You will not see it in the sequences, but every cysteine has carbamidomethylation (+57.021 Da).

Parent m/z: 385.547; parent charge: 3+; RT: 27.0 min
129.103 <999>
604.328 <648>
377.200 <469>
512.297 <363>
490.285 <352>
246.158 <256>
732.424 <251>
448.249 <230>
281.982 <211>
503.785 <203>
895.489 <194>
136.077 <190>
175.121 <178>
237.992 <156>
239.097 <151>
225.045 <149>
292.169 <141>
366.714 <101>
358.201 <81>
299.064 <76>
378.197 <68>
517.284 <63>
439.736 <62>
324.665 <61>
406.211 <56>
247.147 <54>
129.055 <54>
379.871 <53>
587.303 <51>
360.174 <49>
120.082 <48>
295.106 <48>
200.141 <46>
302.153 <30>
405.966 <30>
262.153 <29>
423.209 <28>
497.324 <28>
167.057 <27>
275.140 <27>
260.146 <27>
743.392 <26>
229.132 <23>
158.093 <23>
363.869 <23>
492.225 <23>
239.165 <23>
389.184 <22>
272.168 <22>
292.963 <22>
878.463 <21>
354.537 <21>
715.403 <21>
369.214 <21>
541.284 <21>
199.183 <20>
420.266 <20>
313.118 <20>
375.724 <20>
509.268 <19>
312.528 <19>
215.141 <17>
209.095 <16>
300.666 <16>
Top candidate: MKYKNLMAR
Posterior probability: 0.99
Runners-up: none in contention
Monoisotopic mass: 1153.6100 Da
Intensity explained: 61%
Bond coverage: 8 of 8
Source protein: Enhancer of filamentation 1 (NEDD9, Q14511)
Species: Homo sapiens
Precursor neutral mass: 1153.619 Da
Assigned peaks: {"136.077": "imm. Y", "158.093": "y1-17", "175.121": "y1", "229.132": "y2-17", "246.158": "y2", "260.146": "b2", "292.169": "int KY", "324.665": "b5-17^2", "358.201": "y6-17^2", "360.174": "y3-17", "366.714": "y6^2", "377.200": "y3", "379.871": "prec-17^3", "406.211": "int YKN", "420.266": "int KYK", "423.209": "b3", "439.736": "y7-17^2", "448.249": "y7^2", "490.285": "y4", "503.785": "y8-17^2", "512.297": "y8^2", "587.303": "y5-17", "604.328": "y5", "715.403": "y6-17", "732.424": "y6", "878.463": "y7-17", "895.489": "y7"}

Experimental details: In terms of species, the sample is from Homo sapiens. The proteins underwent trypsin digestion. Fragmentation was done with HCD.